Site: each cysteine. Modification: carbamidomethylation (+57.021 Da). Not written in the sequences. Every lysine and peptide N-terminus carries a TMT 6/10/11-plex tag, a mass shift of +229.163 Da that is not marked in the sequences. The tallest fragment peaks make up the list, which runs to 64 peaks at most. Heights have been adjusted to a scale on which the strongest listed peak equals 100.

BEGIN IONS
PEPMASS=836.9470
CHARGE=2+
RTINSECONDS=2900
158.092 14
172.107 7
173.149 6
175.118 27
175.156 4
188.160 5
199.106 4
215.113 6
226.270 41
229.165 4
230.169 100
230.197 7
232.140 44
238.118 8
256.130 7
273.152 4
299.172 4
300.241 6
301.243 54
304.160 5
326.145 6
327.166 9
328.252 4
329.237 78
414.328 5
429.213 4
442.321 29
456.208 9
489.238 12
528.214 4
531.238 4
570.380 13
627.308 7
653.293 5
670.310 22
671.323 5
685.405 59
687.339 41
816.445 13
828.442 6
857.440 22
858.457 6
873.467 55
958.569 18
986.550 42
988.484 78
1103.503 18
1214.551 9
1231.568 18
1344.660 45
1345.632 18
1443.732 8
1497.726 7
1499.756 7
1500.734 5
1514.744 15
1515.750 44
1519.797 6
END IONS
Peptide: VLQDMGLPTGAEGR
Confidence: very strong
Monoisotopic mass: 1671.8817 Da | Precursor error: -1.3 ppm | Bond coverage: 10 of 13 | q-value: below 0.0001 | From protein: Interleukin enhancer-binding factor 3 (ILF3, Q12906) | Position in protein: 461-474 | Protein's organism: Homo sapiens | Order not shown by the fragments: P8-T9, G10-E12
Fragment ions: 230.169 is intact tag, 329.237 is b1, 988.484 is y10, 685.405 is b4, 873.467 is b6, 301.243 is a1, 1344.660 is y13, 232.140 is y2, 986.550 is b7, 687.339 is y7, 442.321 is b2, 175.118 is y1, 670.310 is y7-NH3, 857.440 is y9, 1103.503 is y11, 1231.568 is y12, 158.092 is y1-NH3, 570.380 is b3, 816.445 is b5, 489.238 is y5, 456.208 is PTGAE internal, 1214.551 is y12-NH3, 327.166 is PTGA internal, 238.118 is PTG-H2O internal, 256.130 is PTG internal, 215.113 is y2-NH3, 414.328 is a2, 199.106 is PT internal

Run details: organism=Homo sapiens. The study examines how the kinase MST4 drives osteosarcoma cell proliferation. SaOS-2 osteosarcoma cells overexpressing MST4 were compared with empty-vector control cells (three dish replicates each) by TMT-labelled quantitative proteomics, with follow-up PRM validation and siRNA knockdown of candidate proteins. Recorded for this sample: strain: SaOS-2; material: osteosarcoma cells; tmt mix: MST4 overexpression and empty vector control, three replicates each. The peptides result from digestion with trypsin. Instrument: Orbitrap Fusion (fragmentation by HCD).